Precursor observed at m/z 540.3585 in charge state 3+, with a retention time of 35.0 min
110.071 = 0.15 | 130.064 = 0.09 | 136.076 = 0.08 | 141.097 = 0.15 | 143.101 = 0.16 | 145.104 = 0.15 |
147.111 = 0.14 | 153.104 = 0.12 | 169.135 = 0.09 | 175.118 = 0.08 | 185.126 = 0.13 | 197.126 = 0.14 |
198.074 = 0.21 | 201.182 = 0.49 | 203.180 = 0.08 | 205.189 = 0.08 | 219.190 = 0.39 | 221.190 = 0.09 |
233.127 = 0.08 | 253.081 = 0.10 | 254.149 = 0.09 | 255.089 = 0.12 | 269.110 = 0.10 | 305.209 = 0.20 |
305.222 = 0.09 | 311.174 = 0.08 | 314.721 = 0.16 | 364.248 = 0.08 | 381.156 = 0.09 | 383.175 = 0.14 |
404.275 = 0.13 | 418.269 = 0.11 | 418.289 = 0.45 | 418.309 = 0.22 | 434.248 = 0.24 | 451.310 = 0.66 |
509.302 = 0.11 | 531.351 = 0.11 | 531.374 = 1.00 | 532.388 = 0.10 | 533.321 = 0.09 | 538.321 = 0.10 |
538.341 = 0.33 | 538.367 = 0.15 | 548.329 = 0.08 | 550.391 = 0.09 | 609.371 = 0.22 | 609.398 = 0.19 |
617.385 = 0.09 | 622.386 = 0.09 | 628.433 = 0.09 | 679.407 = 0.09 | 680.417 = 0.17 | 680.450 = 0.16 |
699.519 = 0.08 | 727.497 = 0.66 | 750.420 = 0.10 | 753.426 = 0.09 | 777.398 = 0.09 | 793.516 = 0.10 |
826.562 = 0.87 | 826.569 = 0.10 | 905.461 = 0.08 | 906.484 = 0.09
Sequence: [+304.2054]-LLPVVIAASK[+304.2054] [secure]
Modified residues: an iTRAQ 8-plex tag on the N-terminus and an iTRAQ 8-plex tag on K10; Molecular formula: C62[13C]14H135N17[15N]2O18; Calculated monoisotopic mass: 1618.0643 Da; Explained intensity: 34%; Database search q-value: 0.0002; Residues whose order the peaks leave open: none
Interpreted peaks: 305.209 intact tag | 418.289 b1 | 451.310 y1 | 531.374 b2 | 538.341 y2 | 609.398 y3 | 628.433 b3 | 680.417 y4 | 727.497 b4 | 793.516 y5 | 826.569 b5

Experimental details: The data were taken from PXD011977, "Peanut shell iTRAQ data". The sample was sourced from Arachis hypogaea. Experimental condition: run type: fraction series; material: shell; extract: high-pH reversed-phase peptide fraction; itraq channels: mixed treatment conditions. The protease here was trypsin. Note that the instrument was TripleTOF 5600.